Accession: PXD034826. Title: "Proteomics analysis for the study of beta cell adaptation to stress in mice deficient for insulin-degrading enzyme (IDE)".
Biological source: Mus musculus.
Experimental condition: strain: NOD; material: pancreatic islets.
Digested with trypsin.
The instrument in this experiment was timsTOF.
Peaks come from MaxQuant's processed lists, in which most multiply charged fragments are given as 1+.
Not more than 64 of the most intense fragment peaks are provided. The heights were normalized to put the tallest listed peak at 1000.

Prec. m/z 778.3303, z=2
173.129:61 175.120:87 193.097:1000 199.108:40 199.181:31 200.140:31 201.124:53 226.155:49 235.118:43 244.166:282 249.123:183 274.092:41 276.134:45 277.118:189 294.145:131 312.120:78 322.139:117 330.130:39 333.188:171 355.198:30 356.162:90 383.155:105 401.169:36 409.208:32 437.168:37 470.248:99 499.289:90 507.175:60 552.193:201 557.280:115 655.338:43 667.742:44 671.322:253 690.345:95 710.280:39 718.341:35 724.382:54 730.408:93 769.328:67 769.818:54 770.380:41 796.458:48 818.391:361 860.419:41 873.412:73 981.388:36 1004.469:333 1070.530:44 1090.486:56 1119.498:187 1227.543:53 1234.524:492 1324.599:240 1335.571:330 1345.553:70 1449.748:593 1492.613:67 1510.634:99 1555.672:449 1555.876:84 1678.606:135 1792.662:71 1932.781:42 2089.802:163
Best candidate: (+57.02)-YTDDWFNSHGTR
Confidence: fairly confident
Other possibilities: none
PTMs: carbamidomethylation on the N-terminus
Share of listed intensity explained: 48%
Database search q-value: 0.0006
Protein's organism: Mus musculus
Observed mass: 1554.646 Da
Order not fixed by the main ion series: G10-T11
Fragment assignments:
173.129:61(?) 175.120:87(y1) 193.097:1000(a1) 199.108:40(?) 199.181:31(?) 200.140:31(?) 201.124:53(?) 226.155:49(?) 235.118:43(?) 244.166:282(?) 249.123:183(?) 274.092:41(?) 276.134:45(?) 277.118:189(?) 294.145:131(a2) 312.120:78(?) 322.139:117(b2) 330.130:39(?) 333.188:171(y3) 355.198:30(?) 356.162:90(?) 383.155:105(?) 401.169:36(?) 409.208:32(?) 437.168:37(b3) 470.248:99(y4) 499.289:90(?) 507.175:60(?) 552.193:201(b4) 557.280:115(y5) 655.338:43(?) 667.742:44(?) 671.322:253(y6) 690.345:95(?) 710.280:39(?) 718.341:35(?) 724.382:54(?) 730.408:93(?) 769.328:67(prec-H2O(2+)) 769.818:54(prec-NH3(2+)) 770.380:41(?) 796.458:48(?) 818.391:361(y7) 860.419:41(?) 873.412:73(?) 981.388:36(?) 1004.469:333(y8) 1070.530:44(?) 1090.486:56(?) 1119.498:187(y9) 1227.543:53(?) 1234.524:492(y10) 1324.599:240(?) 1335.571:330(y11) 1345.553:70(?) 1449.748:593(?) 1492.613:67(?) 1510.634:99(?) 1555.672:449(?) 1555.876:84(?) 1678.606:135(?) 1792.662:71(?) 1932.781:42(?) 2089.802:163(?)